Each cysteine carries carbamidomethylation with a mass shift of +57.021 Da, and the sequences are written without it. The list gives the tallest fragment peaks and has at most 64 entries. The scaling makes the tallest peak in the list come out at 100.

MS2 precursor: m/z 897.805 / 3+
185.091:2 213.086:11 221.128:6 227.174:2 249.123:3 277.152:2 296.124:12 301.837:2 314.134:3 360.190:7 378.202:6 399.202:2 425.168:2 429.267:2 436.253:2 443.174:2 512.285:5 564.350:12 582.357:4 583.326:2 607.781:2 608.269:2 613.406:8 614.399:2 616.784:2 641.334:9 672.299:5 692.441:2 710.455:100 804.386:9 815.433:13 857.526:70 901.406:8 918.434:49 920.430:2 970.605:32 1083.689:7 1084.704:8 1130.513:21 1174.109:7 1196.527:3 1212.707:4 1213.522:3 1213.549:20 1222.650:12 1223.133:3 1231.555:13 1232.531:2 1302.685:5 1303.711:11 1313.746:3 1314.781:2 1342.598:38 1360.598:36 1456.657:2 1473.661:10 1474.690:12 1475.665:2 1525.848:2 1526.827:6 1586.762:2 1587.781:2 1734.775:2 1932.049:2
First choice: FTPPGFIEYNPDTELIFPPQLKK (probable)
Formula: C130H191N27O35
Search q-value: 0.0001
Protein match: xanthine dehydrogenase (SMACR_04084, A0A8S8ZLZ7)
Assignments:
* 613.406 = y5
* 710.455 = y6
* 857.526 = y7
* 429.267 = y7^2
* 970.605 = y8
* 1083.689 = y9
* 1525.848 = y13
* 249.123 = b2
* 1360.598 = b12-H2O
* 221.128 = a2
* 185.091 = int. PD-CO
* 213.086 = int. PD
* 227.174 = int. LI
* 296.124 = int. PDT-H2O
* 314.134 = int. PDT
* 399.202 = int. PPGF
* 436.253 = int. PPQL
* 443.174 = int. PDTE
* 512.285 = int. PPGFI
* 564.350 = int. PPQLK
* 641.334 = int. PPGFIE

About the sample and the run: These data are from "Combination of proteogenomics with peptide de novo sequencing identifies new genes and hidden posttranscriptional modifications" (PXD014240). The sample under study is from Sordaria macrospora. Sample details: strain: R19027 (wild type); genotype: wild type; genome: PRJNA391581; material: mycelium; time: 7 days; medium: BMM liquid medium; method: trypsin digestion, pH 8. Digestion: trypsin.